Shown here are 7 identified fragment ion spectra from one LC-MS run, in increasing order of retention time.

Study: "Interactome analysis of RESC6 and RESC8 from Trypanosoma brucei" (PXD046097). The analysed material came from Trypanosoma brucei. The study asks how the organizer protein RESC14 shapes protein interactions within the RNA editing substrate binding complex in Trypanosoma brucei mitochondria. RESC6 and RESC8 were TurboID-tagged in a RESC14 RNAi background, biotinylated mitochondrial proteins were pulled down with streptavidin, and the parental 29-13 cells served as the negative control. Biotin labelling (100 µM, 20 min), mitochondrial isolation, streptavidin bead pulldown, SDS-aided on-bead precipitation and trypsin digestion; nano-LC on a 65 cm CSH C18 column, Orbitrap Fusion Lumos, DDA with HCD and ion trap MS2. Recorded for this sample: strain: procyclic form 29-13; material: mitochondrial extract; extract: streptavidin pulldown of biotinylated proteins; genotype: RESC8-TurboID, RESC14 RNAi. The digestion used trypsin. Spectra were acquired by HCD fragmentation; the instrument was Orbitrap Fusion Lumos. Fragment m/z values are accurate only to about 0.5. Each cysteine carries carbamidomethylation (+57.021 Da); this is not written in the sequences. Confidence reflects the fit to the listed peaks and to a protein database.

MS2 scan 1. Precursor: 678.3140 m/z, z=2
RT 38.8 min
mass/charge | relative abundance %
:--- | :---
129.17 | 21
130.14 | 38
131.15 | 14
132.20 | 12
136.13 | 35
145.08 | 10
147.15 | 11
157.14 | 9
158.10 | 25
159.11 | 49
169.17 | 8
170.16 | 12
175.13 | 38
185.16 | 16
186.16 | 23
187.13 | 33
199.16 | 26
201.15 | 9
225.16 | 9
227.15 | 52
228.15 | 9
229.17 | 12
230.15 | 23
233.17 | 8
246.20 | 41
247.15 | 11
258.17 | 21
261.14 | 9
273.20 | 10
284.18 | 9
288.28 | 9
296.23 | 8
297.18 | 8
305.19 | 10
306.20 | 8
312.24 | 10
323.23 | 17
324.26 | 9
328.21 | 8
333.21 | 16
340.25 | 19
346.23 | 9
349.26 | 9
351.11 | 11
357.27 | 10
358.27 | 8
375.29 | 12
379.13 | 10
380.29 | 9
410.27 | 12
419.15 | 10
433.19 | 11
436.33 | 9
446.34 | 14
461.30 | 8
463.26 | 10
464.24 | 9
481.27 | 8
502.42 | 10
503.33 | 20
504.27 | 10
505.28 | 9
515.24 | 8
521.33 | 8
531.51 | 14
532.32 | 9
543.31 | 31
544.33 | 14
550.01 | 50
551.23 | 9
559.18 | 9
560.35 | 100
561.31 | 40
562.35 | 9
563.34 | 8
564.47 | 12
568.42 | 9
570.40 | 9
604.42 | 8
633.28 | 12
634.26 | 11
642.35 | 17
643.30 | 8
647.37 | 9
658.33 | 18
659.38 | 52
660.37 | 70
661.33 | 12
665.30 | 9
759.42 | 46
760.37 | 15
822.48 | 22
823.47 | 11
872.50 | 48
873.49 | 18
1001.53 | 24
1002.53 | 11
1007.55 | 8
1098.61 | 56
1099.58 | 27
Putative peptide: AWPEITDCAHR
Confidence in the match: 99%
Other possibilities: n/a
Ion assignments:
y1-H2O: 157.14
imm. W: 159.11
y1: 175.13
a2: 230.15
b2: 258.17
y2: 312.24
y4: 543.31
y4 13C: 544.33
y9 2+: 550.01
y5: 658.33
y6: 759.42
y6 13C: 760.37
y7: 872.50
y7 13C: 873.49
y8: 1001.53
y8 13C: 1002.53
y9: 1098.61
y9 13C: 1099.58

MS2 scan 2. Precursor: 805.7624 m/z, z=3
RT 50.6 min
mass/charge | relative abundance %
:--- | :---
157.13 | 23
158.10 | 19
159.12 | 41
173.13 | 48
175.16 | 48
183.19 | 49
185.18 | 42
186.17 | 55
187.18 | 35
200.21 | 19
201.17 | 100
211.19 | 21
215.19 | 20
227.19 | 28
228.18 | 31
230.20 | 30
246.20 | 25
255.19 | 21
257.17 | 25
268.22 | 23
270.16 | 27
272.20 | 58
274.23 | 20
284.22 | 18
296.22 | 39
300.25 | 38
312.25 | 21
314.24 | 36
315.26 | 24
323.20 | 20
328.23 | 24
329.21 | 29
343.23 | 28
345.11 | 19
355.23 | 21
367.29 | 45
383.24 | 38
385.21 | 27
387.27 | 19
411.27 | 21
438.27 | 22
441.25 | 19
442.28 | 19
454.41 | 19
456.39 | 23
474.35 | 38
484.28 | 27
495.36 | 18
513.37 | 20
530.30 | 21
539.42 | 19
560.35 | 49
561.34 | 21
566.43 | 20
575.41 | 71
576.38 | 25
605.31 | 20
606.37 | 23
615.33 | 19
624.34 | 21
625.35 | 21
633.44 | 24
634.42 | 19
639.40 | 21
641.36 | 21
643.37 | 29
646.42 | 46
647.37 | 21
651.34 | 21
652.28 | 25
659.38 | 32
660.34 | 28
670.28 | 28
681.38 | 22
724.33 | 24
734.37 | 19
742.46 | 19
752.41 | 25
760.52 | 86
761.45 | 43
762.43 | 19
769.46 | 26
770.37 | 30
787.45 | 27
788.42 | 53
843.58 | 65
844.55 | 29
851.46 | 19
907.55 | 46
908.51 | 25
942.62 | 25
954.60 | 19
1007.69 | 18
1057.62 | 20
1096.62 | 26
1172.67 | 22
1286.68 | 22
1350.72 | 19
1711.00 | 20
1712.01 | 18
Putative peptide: EAIAAGKPITLNDDVM[Oxidation]NATSLVR
Confidence in the match: 99%
Other possibilities: n/a
Ion assignments:
y1-H2O: 157.13
a2: 173.13
y1: 175.16
b2: 201.17
y2-NH3 or b6 2+: 257.17
y2: 274.23
b3-H2O: 296.22
b3: 314.24
b4-H2O: 367.29
b4: 385.21
y3: 387.27
b5-H2O: 438.27
y8 2+: 454.41
b5 or y4-H2O: 456.39
y4: 474.35
b6: 513.37
y5: 575.41
y5 13C: 576.38
b7-NH3: 624.34
b7: 641.36
y6: 646.42
y6 13C: 647.37
y7-H2O: 742.46
y7: 760.52
y7 13C: 761.45
b9: 851.46
y8: 907.55
y8 13C: 908.51
y12: 1350.72

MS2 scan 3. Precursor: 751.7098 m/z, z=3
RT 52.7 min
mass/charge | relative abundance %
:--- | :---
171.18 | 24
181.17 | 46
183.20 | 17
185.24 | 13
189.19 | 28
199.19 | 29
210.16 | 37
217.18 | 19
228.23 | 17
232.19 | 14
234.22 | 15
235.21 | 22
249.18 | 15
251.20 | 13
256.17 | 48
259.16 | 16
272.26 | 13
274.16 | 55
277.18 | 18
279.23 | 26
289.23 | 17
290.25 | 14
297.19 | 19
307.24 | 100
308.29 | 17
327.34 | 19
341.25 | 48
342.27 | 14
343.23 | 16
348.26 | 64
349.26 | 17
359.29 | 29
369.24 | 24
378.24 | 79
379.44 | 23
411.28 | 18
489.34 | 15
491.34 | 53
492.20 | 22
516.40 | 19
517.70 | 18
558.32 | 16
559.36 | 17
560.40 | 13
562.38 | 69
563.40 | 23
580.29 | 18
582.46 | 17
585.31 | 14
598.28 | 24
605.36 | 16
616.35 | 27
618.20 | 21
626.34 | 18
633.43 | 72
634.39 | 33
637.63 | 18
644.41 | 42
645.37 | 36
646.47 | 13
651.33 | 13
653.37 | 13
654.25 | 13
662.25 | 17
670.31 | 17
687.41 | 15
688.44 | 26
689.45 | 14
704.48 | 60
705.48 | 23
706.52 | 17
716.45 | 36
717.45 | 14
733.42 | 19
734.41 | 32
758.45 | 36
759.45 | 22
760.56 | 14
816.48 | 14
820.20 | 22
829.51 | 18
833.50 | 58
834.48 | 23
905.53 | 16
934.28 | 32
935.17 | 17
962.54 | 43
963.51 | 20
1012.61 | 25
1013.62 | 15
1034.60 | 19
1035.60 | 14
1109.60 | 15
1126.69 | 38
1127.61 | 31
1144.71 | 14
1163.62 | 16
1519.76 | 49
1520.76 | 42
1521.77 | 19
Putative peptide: ESGLPLHPAQNFEEAAALACK
Confidence in the match: 99%
Other possibilities: n/a
Ion assignments:
a2: 189.19
b2: 217.18
b3-H2O: 256.17
b3: 274.16
y2-H2O: 289.23
y2: 307.24
a4: 359.29
b4-H2O: 369.24
y3: 378.24
y3 13C: 379.44
y4: 491.34
y4 13C: 492.20
y5: 562.38
y5 13C: 563.40
y6-NH3: 616.35
y6: 633.43
y6 13C: 634.39
y7-NH3: 687.41
y7: 704.48
y7 13C: 705.48
b7-H2O: 716.45
b7-H2O 13C: 717.45
b7: 734.41
y8-NH3: 816.48
y8: 833.50
y8 13C: 834.48
y17 2+: 934.28
y9: 962.54
y9 13C: 963.51
b10-H2O: 1012.61
b10-H2O 13C: 1013.62
y10: 1109.60
b11: 1144.71
y14: 1519.76
y14 13C: 1520.76

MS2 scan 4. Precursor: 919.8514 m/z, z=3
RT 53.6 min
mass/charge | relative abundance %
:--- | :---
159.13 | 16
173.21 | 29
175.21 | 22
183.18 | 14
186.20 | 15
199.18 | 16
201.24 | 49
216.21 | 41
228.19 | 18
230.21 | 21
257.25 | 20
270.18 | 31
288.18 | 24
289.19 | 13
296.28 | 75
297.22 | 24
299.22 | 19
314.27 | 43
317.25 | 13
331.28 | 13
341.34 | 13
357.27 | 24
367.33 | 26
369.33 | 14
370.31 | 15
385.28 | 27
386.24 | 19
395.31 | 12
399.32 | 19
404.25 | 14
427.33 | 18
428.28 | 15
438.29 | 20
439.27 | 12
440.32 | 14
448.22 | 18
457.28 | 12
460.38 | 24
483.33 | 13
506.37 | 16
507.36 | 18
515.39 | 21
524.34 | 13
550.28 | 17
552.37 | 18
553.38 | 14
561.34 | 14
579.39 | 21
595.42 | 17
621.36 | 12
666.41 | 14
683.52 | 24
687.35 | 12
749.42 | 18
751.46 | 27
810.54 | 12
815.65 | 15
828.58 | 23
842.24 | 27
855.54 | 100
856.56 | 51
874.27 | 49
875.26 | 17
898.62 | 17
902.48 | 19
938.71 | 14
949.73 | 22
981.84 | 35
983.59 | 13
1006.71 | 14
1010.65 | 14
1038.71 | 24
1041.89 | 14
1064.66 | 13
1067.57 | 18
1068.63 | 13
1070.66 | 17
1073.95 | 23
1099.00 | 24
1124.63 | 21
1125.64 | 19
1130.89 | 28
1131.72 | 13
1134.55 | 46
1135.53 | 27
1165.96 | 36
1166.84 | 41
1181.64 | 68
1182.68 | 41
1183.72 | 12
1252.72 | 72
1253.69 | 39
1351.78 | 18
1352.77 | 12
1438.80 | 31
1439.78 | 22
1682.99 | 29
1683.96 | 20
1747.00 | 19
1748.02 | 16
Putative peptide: LSLLANALSKPTLTSLSKPAGDM[Oxidation]VASR
Confidence in the match: 99%
Other possibilities: n/a
Ion assignments:
a2: 173.21
y1: 175.21
b2-H2O: 183.18
b2: 201.24
b3-H2O: 296.28
b3: 314.27
b4: 427.33
y9 2+: 460.38
b10 2+: 506.37
y10 2+: 524.34
y5-H2O: 561.34
y5: 579.39
b6-NH3: 595.42
b7-NH3: 666.41
b7: 683.52
y7: 751.46
y17 2+: 874.27
y9-NH3: 902.48
y19 2+: 981.84
y21 2+: 1073.95
y22 2+: 1130.89
y11: 1134.55
y11 13C: 1135.53
y23 2+: 1165.96
y17: 1747.00
y17 13C: 1748.02

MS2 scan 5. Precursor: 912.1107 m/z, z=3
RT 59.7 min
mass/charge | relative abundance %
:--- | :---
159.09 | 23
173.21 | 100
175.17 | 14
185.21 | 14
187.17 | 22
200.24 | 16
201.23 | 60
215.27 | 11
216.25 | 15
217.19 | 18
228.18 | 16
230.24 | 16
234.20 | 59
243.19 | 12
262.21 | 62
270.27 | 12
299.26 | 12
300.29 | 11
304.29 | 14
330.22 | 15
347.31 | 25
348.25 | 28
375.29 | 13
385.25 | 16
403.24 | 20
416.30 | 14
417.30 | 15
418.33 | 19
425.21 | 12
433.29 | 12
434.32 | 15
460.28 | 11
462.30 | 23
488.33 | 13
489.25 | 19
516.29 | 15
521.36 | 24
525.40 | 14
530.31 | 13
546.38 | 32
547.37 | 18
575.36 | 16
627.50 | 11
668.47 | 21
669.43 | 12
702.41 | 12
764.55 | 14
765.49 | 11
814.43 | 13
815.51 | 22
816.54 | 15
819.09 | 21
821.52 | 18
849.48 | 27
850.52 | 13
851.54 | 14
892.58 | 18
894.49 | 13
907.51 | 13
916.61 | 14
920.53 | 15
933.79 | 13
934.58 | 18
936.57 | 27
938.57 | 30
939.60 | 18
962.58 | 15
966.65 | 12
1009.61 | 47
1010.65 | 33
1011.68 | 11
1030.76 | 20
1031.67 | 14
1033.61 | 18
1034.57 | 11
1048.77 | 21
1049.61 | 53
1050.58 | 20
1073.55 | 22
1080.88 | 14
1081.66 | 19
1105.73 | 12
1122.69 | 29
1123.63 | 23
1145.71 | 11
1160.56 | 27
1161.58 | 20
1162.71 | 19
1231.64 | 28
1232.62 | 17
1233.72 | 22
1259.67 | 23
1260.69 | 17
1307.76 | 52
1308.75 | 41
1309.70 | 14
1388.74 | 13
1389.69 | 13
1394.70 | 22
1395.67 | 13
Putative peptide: LSPYKSDEEIALENDNTFFSSLSK
Confidence in the match: 99%
Other possibilities: n/a
Ion assignments:
a2: 173.21
b2: 201.23
y2-H2O: 216.25
y2-NH3: 217.19
y2: 234.20
a3: 270.27
y3: 347.31
y4-H2O: 416.30
y4-NH3: 417.30
a4: 433.29
y4: 434.32
y5: 521.36
b9 2+: 525.40
y6: 668.47
y6 13C: 669.43
y7: 815.51
y7 13C: 816.54
y8: 916.61
b8: 920.53
b9: 1049.61
b9 13C: 1050.58
y19 2+: 1073.55
y10: 1145.71
b11: 1233.72
y11: 1259.67
y11 13C: 1260.69
y12: 1388.74
y12 13C: 1389.69

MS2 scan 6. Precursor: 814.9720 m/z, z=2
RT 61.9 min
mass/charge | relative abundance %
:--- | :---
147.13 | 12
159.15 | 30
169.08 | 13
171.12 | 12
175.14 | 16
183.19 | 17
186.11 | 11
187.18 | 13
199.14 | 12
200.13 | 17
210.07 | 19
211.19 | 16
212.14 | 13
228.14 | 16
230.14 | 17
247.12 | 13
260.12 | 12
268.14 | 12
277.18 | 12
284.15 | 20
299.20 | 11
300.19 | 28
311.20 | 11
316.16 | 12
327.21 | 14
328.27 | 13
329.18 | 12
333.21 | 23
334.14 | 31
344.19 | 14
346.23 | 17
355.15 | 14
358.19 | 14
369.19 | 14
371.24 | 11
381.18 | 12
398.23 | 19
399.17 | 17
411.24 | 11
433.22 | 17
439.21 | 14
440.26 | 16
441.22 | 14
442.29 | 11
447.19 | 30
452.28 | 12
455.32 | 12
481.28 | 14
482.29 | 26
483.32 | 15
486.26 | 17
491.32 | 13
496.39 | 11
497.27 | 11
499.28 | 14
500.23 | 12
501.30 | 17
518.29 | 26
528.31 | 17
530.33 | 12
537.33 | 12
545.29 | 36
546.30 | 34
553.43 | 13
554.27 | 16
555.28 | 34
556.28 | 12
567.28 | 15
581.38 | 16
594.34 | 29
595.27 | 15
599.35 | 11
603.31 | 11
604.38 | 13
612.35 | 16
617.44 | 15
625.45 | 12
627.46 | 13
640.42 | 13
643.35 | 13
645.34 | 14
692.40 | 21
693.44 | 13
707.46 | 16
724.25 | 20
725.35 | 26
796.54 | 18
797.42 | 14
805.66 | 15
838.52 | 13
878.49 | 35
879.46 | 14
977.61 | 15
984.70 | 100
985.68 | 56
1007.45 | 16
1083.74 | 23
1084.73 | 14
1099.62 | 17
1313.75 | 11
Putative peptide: LGEM[Oxidation]VVPSAAATILLK
Confidence in the match: 99%
Other possibilities: n/a
Ion assignments:
y1: 147.13
b2: 171.12
y2: 260.12
b3: 300.19
b4: 447.19
y4: 486.26
a5: 518.29
b5-H2O: 528.31
a6: 617.44
b6: 645.34
y10: 984.70
y10 13C: 985.68
y11: 1083.74
y11 13C: 1084.73

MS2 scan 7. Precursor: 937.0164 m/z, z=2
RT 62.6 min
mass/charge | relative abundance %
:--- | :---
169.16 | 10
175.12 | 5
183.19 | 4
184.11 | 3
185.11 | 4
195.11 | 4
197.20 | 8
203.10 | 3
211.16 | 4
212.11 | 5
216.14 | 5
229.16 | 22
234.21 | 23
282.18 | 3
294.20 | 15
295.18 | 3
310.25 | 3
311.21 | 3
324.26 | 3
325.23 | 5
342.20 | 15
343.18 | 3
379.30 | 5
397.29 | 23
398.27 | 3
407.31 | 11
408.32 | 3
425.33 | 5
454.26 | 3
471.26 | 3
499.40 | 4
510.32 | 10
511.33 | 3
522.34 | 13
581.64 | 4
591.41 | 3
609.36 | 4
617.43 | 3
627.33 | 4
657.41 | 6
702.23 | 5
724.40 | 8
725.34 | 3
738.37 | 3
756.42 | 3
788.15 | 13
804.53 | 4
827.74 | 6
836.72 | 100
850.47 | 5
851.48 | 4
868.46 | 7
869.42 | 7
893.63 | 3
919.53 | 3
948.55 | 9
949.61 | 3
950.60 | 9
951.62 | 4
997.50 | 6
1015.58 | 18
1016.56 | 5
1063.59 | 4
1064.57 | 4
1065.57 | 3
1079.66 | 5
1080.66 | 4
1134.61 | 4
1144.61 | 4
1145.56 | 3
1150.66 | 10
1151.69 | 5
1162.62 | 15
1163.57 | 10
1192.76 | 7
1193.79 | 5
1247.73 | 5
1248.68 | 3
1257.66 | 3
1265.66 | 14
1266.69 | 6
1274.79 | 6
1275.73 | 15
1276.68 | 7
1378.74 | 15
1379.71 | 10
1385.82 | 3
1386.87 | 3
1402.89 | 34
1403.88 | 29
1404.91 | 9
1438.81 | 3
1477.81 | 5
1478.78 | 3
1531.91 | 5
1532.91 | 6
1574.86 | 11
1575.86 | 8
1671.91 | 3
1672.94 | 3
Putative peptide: NNLEPILEGYISNLRK
Confidence in the match: 90%
Other possibilities: n/a
Ion assignments:
b2-H2O: 211.16
b2-NH3: 212.11
b2: 229.16
b3-H2O: 324.26
b3-NH3: 325.23
b3: 342.20
b4-NH3: 454.26
b4: 471.26
y5: 617.43
y7: 893.63
y8: 950.60
y8 13C: 951.62
y9: 1079.66
y9 13C: 1080.66
y10: 1192.76
y10 13C: 1193.79
y12-NH3: 1385.82
y12-NH3 13C: 1386.87
y12: 1402.89
y12 13C: 1403.88
y13: 1531.91
y13 13C: 1532.91